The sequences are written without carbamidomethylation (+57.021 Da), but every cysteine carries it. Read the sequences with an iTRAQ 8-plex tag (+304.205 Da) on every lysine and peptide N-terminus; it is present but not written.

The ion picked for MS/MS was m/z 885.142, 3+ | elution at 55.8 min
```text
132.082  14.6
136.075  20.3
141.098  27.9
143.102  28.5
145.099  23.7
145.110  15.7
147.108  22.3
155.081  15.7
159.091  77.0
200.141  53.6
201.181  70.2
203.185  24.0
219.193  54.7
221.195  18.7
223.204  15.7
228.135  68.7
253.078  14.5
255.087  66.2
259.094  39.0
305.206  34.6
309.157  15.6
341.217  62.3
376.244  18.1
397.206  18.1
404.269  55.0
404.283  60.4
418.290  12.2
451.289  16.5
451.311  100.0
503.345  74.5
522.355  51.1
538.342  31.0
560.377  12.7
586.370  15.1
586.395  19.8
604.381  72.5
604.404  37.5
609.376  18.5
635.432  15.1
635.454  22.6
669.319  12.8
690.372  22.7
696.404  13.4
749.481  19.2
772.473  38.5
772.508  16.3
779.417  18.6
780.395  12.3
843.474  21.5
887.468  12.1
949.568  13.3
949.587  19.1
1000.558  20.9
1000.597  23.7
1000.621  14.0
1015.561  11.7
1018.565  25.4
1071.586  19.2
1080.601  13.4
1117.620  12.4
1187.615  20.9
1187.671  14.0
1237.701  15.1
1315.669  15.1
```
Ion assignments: 159.091 imm(W); 397.206 internal-PAID; 404.283 b1; 451.311 y1; 503.345 b2; 522.355 y2; 586.395 b3-H2O; 604.404 b3; 635.432 y3; 772.473 b5; 949.568 y5; 1000.597 b7; 1080.601 y6
Proposed sequence: VVTPAIDATTNWMWQLAK
Match confidence: secure
Modifications: only the fixed ones
Molecular formula: C108[13C]14H193N29[15N]2O32S
Calculated mass: 2652.4559 Da
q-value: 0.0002
Order not fixed by the main ion series: P4-A5, I6-D7, A8-W12, W14-Q15

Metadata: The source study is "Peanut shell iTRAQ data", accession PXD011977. The sample originates from Arachis hypogaea. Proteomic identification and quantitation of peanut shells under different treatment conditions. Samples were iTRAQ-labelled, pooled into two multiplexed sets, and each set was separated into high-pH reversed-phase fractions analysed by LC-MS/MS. Digestion protease: trypsin. Measurements were performed with TripleTOF 5600 as the instrument.